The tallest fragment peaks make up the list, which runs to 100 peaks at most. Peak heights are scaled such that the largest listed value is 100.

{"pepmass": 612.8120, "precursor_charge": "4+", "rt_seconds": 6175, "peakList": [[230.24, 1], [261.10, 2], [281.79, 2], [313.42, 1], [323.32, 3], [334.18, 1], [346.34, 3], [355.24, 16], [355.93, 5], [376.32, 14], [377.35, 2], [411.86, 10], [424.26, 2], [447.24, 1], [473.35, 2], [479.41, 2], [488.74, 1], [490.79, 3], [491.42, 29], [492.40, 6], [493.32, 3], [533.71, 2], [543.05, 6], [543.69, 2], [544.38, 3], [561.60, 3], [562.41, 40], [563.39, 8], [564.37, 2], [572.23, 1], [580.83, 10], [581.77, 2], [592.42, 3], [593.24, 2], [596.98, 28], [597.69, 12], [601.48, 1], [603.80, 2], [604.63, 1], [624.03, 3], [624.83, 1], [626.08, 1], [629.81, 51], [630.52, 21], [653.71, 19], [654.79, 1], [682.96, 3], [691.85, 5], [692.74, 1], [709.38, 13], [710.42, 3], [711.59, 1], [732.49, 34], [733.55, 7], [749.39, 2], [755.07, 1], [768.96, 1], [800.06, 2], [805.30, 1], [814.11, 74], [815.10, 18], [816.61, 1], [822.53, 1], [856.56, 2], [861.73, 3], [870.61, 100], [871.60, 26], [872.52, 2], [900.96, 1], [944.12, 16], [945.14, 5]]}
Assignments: 376.32 y1, 491.42 y2, 562.41 y3, 281.79 y3(2+), 709.38 y4, 355.24 y4(2+), 411.86 y5(2+), 543.05 y7(2+), 682.96 b9(2+), 732.49 b10(2+), 814.11 b11(2+), 870.61 b12(2+), 944.12 b13(2+), 544.38 y3-H2O, 377.35 y1 isotope, 492.40 y2 isotope, 563.39 y3 isotope, 710.42 y4 isotope
Match: [TMT6plex]-LEYNYNSHNVYIM[Oxidation]ADK[TMT6plex]
Match confidence: 0.99
Alternatives: none close
Calculated mass: 2447.2197 Da; Precursor error: -0.3 ppm; Matched intensity: 58%; Bond coverage: 7 of 15; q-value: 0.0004; Protein: Green fluorescent protein (GFP, P42212); Position in protein: 141-156; Neutral mass: 2447.219 Da

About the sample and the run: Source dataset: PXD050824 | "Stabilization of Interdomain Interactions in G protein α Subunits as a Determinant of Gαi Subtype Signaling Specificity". The specimen is from Homo sapiens. Protein cleavage by trypsin. The mass spectrometer used was Orbitrap Fusion, with CID as the fragmentation method. The fragment scans are low resolution (about ±0.5 m/z).